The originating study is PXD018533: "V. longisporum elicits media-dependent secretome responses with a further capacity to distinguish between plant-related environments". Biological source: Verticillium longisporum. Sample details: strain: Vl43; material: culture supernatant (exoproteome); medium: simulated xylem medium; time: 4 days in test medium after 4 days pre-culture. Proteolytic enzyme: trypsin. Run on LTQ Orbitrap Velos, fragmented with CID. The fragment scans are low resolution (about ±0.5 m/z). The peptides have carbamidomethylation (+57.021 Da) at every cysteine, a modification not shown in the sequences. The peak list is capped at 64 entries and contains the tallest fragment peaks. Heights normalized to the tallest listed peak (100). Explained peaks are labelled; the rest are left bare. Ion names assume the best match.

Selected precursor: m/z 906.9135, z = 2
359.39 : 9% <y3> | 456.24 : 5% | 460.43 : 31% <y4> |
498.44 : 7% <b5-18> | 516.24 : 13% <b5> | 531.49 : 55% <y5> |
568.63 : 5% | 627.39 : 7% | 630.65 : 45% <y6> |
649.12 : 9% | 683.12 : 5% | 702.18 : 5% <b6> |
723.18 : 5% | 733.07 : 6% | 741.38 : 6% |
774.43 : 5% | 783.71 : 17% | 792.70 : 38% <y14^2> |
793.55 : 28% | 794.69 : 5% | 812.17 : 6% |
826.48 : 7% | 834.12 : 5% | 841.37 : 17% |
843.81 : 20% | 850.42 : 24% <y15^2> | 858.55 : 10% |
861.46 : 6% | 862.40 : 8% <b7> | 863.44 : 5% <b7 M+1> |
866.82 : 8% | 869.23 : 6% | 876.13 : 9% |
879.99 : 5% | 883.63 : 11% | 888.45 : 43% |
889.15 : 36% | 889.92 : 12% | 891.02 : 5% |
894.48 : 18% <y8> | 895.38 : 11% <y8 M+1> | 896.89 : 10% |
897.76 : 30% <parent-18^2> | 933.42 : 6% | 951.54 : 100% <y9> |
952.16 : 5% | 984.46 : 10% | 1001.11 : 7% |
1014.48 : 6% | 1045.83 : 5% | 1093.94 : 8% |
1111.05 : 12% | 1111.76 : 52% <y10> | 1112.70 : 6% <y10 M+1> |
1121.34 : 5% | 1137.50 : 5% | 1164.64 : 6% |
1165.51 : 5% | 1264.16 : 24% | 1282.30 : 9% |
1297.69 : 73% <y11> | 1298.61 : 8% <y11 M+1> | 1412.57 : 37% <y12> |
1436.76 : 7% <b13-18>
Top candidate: LN[+0.9840]GN[+0.9840]DWCGTYVATIAR (0.98)
Modified residues: deamidation on N2 and deamidation on N4 | Chemical formula: C78H117N21O27S